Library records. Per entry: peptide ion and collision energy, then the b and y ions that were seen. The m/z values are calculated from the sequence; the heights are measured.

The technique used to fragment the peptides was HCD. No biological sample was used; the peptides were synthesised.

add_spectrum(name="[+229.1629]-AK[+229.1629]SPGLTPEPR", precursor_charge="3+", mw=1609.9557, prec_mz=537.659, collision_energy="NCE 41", peaks=[(272.172, 100, "y2"), (506.831, 40, "b6++"), (175.119, 36, "y1"), (557.355, 35, "b7++"), (450.289, 31, "b5++"), (670.403, 17, "b9++"), (866.473, 15, "y8"), (498.267, 14, "y4"), (373.252, 13, "b3++"), (301.207, 9, "b1"), (329.736, 7, "b2++"), (953.505, 6, "y9"), (658.465, 5, "b2"), (745.497, 5, "b3"), (769.420, 5, "y7"), (599.315, 4, "y5"), (655.885, 4, "y10++"), (712.399, 4, "y6"), (899.571, 4, "b5"), (1012.656, 4, "b6"), (1113.703, 3, "b7"), (249.637, 1, "y4++"), (401.214, 1, "y3"), (605.882, 1, "b8++")])

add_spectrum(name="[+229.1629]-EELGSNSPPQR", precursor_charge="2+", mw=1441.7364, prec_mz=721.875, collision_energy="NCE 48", peaks=[(488.255, 100, "b2"), (359.213, 73, "b1"), (175.119, 61, "y1"), (658.361, 37, "b4"), (601.339, 28, "b3"), (497.283, 25, "y4"), (745.393, 18, "b5"), (400.230, 12, "y3"), (859.436, 11, "b6"), (584.315, 5, "y5"), (303.178, 4, "y2"), (842.411, 3, "y8"), (955.496, 2, "y9"), (698.358, 1, "y6"), (946.468, 1, "b7")])

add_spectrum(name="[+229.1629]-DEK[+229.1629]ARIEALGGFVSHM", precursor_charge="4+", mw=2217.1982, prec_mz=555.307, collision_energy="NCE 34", peaks=[(582.670, 100, "b12+++"), (873.501, 98, "b12++"), (799.967, 75, "b11++"), (644.703, 65, "b14+++"), (533.647, 55, "b11+++"), (615.693, 52, "b13+++"), (287.117, 39, "y2"), (374.149, 16, "y3"), (923.035, 12, "b13++"), (434.259, 10, "b7+++"), (582.329, 10, "y14+++"), (345.197, 8, "b1"), (872.990, 8, "y14++"), (150.058, 6, "y1"), (353.550, 5, "b5+++"), (514.640, 5, "b10+++"), (650.885, 5, "b7++"), (734.329, 5, "y7"), (771.456, 5, "b10++"), (495.633, 4, "b9+++"), (625.343, 4, "y15+++"), (742.945, 4, "b9++"), (416.252, 3, "b3++"), (457.938, 3, "b8+++"), (473.218, 3, "y4"), (686.403, 3, "b8++"), (451.771, 2, "b4++"), (474.240, 2, "b2"), (677.308, 2, "y6"), (966.551, 2, "b14++")])

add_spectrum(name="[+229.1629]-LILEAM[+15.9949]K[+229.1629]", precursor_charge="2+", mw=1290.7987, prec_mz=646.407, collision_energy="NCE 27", peaks=[(343.254, 100, "b1"), (456.338, 85, "b2"), (698.465, 52, "b4"), (836.475, 44, "y5"), (594.348, 43, "y3"), (569.422, 40, "b3"), (949.559, 36, "y6"), (376.276, 29, "y1"), (723.391, 28, "y4"), (523.311, 15, "y2"), (769.502, 14, "b5"), (916.538, 6, "b6")])

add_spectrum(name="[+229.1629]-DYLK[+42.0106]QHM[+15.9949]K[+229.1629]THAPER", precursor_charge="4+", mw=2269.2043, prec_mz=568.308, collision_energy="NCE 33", peaks=[(175.119, 100, "y1"), (534.312, 91, "y7++"), (607.829, 82, "y8++"), (621.345, 79, "b3"), (472.251, 74, "y4"), (791.450, 71, "b4"), (676.359, 68, "y9++"), (919.509, 57, "b5"), (528.787, 56, "b6++"), (699.371, 56, "b13+++"), (401.214, 55, "y3"), (451.242, 49, "y9+++"), (624.006, 49, "b11+++"), (609.310, 43, "y5"), (554.641, 38, "b9+++"), (600.327, 37, "b10+++"), (710.358, 34, "y6"), (508.260, 30, "b2"), (345.197, 22, "b1"), (396.229, 22, "b4++"), (642.679, 18, "y13+++"), (520.958, 16, "b8+++"), (740.388, 16, "y10++"), (356.543, 10, "y7+++")])

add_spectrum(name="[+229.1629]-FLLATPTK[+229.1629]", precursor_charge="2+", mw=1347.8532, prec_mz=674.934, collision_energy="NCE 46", peaks=[(377.239, 100, "b1"), (490.323, 71, "b2"), (574.376, 53, "y3"), (603.407, 44, "b3"), (376.276, 32, "y1"), (674.444, 23, "b4"), (675.424, 16, "y4"), (477.323, 11, "y2"), (746.461, 6, "y5"), (775.492, 5, "b5"), (859.545, 3, "y6"), (972.629, 1, "y7")])

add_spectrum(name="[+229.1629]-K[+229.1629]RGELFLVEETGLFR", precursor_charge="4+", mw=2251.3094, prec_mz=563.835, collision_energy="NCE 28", peaks=[(651.919, 100, "b7++"), (510.985, 83, "b9+++"), (434.948, 62, "b7+++"), (467.971, 61, "b8+++"), (553.999, 59, "b10+++"), (701.453, 55, "b8++"), (492.293, 48, "y4"), (593.341, 48, "y5"), (851.426, 48, "y7"), (722.383, 39, "y6"), (765.974, 30, "b9++"), (595.377, 29, "b6++"), (830.495, 19, "b10++"), (322.187, 15, "y2"), (587.682, 15, "b11+++"), (397.253, 13, "b6+++"), (297.174, 10, "y5++"), (950.494, 8, "y8"), (175.119, 5, "y1"), (475.751, 3, "y8++"), (361.695, 2, "y6++"), (426.217, 2, "y7++"), (521.842, 2, "b5++"), (606.689, 2, "b12+++"), (909.530, 2, "b12++"), (310.536, 1, "b4+++")])

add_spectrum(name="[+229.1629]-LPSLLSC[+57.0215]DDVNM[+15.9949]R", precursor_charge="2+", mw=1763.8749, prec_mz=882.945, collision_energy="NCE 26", peaks=[(343.254, 100, "b1"), (1422.635, 55, "y12"), (535.266, 22, "y4"), (1230.624, 22, "b9"), (1115.597, 20, "b8"), (650.293, 19, "y5"), (711.821, 17, "y12++"), (753.507, 12, "b5"), (640.423, 9, "b4"), (1012.382, 9, "y8"), (1125.466, 5, "y9"), (1329.692, 5, "b10"), (175.119, 4, "y1"), (527.339, 3, "b3"), (840.539, 3, "b6"), (436.197, 2, "y3"), (925.350, 2, "y7"), (1000.570, 2, "b7"), (1238.550, 2, "y10"), (1325.582, 2, "y11"), (1443.735, 2, "b11"), (1590.771, 2, "b12"), (322.154, 1, "y2"), (440.307, 1, "b2"), (765.320, 1, "y6")])

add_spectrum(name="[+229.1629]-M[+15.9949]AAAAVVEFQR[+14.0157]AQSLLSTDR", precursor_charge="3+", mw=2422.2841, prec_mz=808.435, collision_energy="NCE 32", peaks=[(175.119, 100, "y1"), (1135.602, 51, "b9"), (988.534, 44, "b8"), (718.386, 37, "y12++"), (760.422, 37, "b6"), (377.206, 36, "b1"), (661.354, 27, "b5"), (1024.050, 23, "y19++"), (859.491, 17, "b7"), (448.243, 14, "b2"), (519.280, 13, "b3"), (990.521, 12, "y9"), (953.013, 10, "y17++"), (478.226, 7, "y4"), (791.426, 7, "y7"), (590.317, 6, "b4"), (591.310, 6, "y5"), (917.495, 6, "y16++"), (919.484, 6, "y8"), (1125.094, 6, "b19++"), (973.540, 5, "b16++"), (916.998, 4, "b15++"), (290.146, 3, "y2"), (832.442, 3, "y14++"), (881.976, 3, "y15++")])

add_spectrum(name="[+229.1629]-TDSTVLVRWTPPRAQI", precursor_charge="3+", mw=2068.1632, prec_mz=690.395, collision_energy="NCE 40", peaks=[(681.404, 100, "y6"), (733.393, 96, "b5"), (634.325, 65, "b4"), (694.890, 56, "b10++"), (446.245, 49, "b2"), (846.477, 47, "b6"), (551.327, 46, "b8++"), (968.531, 36, "y8"), (812.470, 29, "y14++"), (782.452, 26, "y7"), (533.277, 18, "b3"), (584.352, 16, "y5"), (969.542, 13, "b15++"), (644.367, 12, "b9++"), (791.943, 12, "b12++"), (945.545, 11, "b7"), (341.206, 10, "y6++"), (331.218, 9, "b1"), (612.354, 9, "y10++"), (869.984, 9, "y15++"), (132.102, 5, "y1"), (562.820, 5, "y9++"), (487.299, 4, "y4"), (668.896, 4, "y11++"), (905.512, 4, "b14++"), (260.160, 3, "y2")])

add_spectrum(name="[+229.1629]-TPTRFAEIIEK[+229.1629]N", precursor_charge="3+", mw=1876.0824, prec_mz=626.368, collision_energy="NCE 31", peaks=[(773.943, 100, "y11++"), (619.361, 76, "y3"), (516.787, 67, "b7++"), (732.445, 61, "y4"), (694.393, 43, "b10++"), (490.319, 39, "y2"), (845.529, 35, "y5"), (331.218, 31, "b1"), (629.871, 28, "b9++"), (343.213, 26, "b4++"), (1192.677, 17, "y8"), (974.572, 15, "y6"), (1032.568, 11, "b7"), (1045.609, 11, "y7"), (1258.736, 9, "b9"), (452.266, 7, "b6++"), (1145.652, 7, "b8")])

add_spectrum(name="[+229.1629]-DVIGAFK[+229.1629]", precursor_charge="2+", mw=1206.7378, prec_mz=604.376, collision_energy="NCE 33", peaks=[(651.403, 100, "y4"), (345.197, 86, "b1"), (444.266, 84, "b2"), (557.350, 62, "b3"), (764.487, 61, "y5"), (376.276, 45, "y1"), (523.344, 34, "y2"), (685.408, 34, "b5"), (863.555, 34, "y6"), (614.371, 27, "b4"), (594.381, 23, "y3"), (832.477, 16, "b6")])

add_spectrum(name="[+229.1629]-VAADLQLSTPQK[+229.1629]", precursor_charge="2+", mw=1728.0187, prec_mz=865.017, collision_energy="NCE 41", peaks=[(586.340, 100, "b4"), (601.387, 72, "y3"), (329.239, 46, "b1"), (376.276, 38, "y1"), (400.276, 35, "b2"), (827.482, 35, "b6"), (699.424, 26, "b5"), (471.313, 17, "b3"), (702.435, 11, "y4"), (789.467, 11, "y5"), (504.334, 9, "y2"), (940.567, 9, "b7"), (902.551, 5, "y6"), (1027.599, 5, "b8"), (1030.609, 2, "y7"), (1143.693, 2, "y8"), (1128.646, 1, "b9")])

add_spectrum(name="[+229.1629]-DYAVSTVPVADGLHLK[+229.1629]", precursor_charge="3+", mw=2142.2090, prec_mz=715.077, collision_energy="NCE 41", peaks=[(579.298, 100, "b3"), (376.276, 87, "y1"), (489.360, 82, "y2"), (678.366, 54, "b4"), (626.419, 41, "y3"), (765.398, 38, "b5"), (866.446, 32, "b6"), (313.713, 31, "y3++"), (508.260, 30, "b2"), (345.197, 24, "b1"), (796.524, 18, "y5"), (965.514, 13, "b7"), (982.588, 11, "y7"), (911.551, 9, "y6"), (1178.709, 9, "y9"), (739.503, 5, "y4"), (398.766, 4, "y5++"), (491.798, 4, "y7++"), (589.858, 4, "y9++"), (456.279, 3, "y6++"), (1081.657, 3, "y8"), (541.332, 2, "y8++"), (639.393, 2, "y10++"), (370.255, 1, "y4++")])